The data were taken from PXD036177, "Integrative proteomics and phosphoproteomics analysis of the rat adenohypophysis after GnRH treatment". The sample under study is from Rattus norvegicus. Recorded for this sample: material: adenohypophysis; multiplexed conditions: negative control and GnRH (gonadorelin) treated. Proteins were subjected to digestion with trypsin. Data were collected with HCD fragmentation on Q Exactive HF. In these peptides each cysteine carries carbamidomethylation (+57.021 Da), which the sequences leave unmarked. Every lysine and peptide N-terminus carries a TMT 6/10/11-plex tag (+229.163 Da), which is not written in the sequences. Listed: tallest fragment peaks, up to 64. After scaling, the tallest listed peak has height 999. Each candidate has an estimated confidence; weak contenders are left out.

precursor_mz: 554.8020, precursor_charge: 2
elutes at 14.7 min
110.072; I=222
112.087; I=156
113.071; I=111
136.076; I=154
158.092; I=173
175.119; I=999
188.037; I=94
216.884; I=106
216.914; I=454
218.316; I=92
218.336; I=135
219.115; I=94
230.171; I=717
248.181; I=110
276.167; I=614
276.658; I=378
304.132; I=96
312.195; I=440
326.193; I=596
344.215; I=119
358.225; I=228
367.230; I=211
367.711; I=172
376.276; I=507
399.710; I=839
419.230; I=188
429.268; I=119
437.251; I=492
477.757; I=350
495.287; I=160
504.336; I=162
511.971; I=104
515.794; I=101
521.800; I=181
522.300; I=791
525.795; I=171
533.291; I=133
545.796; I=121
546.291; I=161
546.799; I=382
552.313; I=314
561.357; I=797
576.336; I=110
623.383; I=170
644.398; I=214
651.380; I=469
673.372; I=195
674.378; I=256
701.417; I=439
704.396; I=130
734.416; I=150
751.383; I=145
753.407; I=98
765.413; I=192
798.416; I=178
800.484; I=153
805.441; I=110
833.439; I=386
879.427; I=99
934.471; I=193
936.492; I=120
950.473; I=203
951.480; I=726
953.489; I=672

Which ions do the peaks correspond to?
175.119 (y1) | 230.171 (tag ion) | 276.167 (y2) | 833.439 (b5) | 358.225 (b1) | 934.471 (b6) | 158.092 (y1-17) | 546.291 (p-17(2+)) | 112.087 (immonium R-17) | 751.383 (y6) | 704.396 (b4) | 545.796 (p-18(2+)) | 429.268 (b2) | 576.336 (b3) | 805.441 (a5)

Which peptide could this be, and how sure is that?
QAFQETR
Probability correct: 0.95
Also possible: none in contention

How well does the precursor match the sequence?
m/z (calc) = 554.8011; error = +1.7 ppm.

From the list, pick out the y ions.
y1, y2 and y6.

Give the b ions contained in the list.
b1, b2, b3, b4, b5 and b6.

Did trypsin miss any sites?
Count: 0.